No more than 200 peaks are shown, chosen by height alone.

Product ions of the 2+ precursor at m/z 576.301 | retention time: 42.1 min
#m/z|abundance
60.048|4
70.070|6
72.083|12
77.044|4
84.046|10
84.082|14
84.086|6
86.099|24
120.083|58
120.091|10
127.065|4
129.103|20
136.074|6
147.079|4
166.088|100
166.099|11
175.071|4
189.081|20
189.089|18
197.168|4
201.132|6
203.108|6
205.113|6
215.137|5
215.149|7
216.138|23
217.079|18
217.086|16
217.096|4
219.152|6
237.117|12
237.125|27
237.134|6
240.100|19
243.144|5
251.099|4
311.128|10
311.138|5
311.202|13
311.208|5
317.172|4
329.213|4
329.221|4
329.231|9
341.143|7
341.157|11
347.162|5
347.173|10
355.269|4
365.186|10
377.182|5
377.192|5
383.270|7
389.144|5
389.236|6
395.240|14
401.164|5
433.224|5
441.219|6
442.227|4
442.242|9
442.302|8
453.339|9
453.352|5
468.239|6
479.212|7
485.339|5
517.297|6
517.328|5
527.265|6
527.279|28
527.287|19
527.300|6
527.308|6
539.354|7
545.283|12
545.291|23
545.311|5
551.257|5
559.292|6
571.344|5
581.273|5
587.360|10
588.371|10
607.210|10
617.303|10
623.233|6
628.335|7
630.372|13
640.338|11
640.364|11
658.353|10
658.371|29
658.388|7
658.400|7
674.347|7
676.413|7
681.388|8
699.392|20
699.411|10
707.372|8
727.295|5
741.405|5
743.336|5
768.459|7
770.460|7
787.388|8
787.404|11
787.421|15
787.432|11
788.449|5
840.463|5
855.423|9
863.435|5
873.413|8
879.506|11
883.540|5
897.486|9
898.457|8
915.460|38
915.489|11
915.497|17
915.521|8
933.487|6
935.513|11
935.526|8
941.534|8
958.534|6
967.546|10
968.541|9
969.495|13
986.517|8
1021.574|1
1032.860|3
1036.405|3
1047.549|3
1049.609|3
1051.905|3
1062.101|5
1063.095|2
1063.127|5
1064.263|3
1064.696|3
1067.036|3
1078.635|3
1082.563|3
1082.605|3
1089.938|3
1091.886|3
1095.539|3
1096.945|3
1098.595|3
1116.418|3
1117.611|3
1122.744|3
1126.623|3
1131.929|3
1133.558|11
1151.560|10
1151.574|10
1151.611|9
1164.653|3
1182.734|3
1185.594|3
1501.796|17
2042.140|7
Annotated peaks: y1 +F 166.088, y2 +A 237.125, y3 +Q 365.186, y8 935.526, b2 +SE 217.079, b5 +SKL 545.291, b6 +I 658.371, b7 +E 787.421, b8 +Q 915.489, b9 +A 986.517, y3-H2O 347.173, y9-NH3 1047.549, b5-H2O 527.279, b6-H2O 640.364, b8-H2O 897.486, b8-NH3 898.457, b9-NH3 969.495, a2 189.089, a5 517.297, internal SKL-H2O 311.208, internal SKL 329.221, internal KLI 355.269, internal SKLI 442.302, imm(E-H2O) 84.046, imm(K-NH3) 84.082, imm(L/I) 86.099, imm(F) 120.083
Putative peptide: SESKLIEQAF (prob. 99%)
PTMs: none; Elemental formula: C51H82N12O18; Theoretical neutral mass: 1150.5870 Da; Explained intensity: 32%; Order not shown by the fragments: S1-E2, S3-L5

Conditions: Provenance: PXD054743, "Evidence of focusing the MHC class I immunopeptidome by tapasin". The origin of the sample is Homo sapiens. Recorded for this sample: strain: LCL 721.220; material: B-lymphoblast cell line; genotype: HLA-B*44:02 with tapasin; extract: MHC class I immunoaffinity purified peptides, acid eluted; fraction: 8. Digestion enzyme: none used. Mass spectrometer used: TripleTOF 5600.